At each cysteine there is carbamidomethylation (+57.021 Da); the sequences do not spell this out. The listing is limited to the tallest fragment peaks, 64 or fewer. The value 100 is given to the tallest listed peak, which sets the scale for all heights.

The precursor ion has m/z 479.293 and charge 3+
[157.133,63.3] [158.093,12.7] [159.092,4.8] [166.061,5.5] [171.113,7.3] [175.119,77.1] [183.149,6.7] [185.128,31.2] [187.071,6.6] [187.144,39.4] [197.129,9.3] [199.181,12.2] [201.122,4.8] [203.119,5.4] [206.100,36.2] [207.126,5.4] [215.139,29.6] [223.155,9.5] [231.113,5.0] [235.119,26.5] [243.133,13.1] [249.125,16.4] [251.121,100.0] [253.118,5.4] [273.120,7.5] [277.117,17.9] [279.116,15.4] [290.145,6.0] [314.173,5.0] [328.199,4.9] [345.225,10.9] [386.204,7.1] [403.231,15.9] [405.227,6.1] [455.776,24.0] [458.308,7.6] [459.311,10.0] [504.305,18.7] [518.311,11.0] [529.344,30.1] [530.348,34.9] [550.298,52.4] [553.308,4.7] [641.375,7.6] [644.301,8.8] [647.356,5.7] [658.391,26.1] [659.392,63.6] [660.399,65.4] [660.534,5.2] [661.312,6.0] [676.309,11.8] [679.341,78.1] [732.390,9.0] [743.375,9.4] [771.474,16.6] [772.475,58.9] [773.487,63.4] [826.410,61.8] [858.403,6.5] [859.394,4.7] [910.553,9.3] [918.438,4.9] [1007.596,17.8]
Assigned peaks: 158.093: y1-17, 175.119: y1, 187.144: a2, 197.129: b2-18, 215.139: b2, 455.776: y8^2, 504.305: y9^2, 660.399: y6, 773.487: y7, 910.553: y8, 1007.596: y9
Possible peptides:
  ITITPHISALTLR (99%)
Molecular formula: C65H114N18O18 | Matched intensity: 27% | Bonds covered: 6 of 12 | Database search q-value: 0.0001 | Protein match: 2-ketoacid reductase (ycdW, Q1LS72) | Species: Cupriavidus metallidurans
Probably co-isolated: ALIEALGLR [z=2] - 185.128: b2, 345.225: y3, 458.308: y4, 529.344: y5, 658.391: y6, 771.474: y7

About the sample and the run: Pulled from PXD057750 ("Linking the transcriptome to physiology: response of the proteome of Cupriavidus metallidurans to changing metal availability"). Sample: Cupriavidus metallidurans CH34. Experimental condition: medium: Tris-buffered mineral salt medium with sodium gluconate. The enzyme used for digestion was trypsin. Spectra were acquired by HCD fragmentation; the instrument was Orbitrap Exploris 480.